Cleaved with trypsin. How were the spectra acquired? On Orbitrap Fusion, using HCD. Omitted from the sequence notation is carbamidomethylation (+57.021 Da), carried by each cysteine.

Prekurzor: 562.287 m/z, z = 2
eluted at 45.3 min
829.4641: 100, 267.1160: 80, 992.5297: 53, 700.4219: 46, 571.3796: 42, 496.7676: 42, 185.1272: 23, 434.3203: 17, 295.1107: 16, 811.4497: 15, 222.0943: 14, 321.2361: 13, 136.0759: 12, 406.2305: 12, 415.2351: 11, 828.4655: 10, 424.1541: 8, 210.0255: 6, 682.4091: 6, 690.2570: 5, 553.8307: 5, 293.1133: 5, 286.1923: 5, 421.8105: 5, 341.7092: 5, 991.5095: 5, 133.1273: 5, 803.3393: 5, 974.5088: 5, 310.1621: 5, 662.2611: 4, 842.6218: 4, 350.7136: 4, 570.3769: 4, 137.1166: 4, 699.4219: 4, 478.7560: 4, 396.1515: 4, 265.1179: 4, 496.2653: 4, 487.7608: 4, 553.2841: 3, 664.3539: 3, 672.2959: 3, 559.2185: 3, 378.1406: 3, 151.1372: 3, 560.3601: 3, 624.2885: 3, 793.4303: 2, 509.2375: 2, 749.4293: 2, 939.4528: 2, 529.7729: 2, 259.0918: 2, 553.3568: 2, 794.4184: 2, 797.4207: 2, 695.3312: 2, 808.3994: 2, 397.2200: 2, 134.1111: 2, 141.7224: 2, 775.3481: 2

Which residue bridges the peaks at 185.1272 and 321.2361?
Peak-to-peak difference 136.1089; matches lysine (K) with a heavy SILAC label, residue mass 136.1092.

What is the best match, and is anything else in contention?
MYEEHLK[Label:13C(6)15N(2)]R[Label:13C(6)15N(4)]
Match confidence: firm, 99%

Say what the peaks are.
mz,ion
136.0759,immonium Y
185.1272,y1
259.0918,internal EE
265.1179,internal YE-CO
267.1160,a2
286.1923,y4^2
293.1133,internal YE
295.1107,b2
321.2361,y2
341.7092,y5-H2O^2
350.7136,y5^2
378.1406,internal EEH-H2O
396.1515,internal EEH
406.2305,y6-H2O^2
415.2351,y6^2
424.1541,b3
434.3203,y3
487.7608,y7-H2O^2
496.7676,y7^2
509.2375,internal EEHL
553.2841,parent-H2O^2
559.2185,internal YEEH
571.3796,y4
662.2611,a5
682.4091,y5-H2O
690.2570,b5
700.4219,y5
775.3481,a6
803.3393,b6
811.4497,y6-H2O
829.4641,y6
939.4528,b7
974.5088,y7-H2O
992.5297,y7

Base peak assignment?
m/z 829.4641 is due to y6, that is, the last 6 residues (EEHLKR), charge 1+.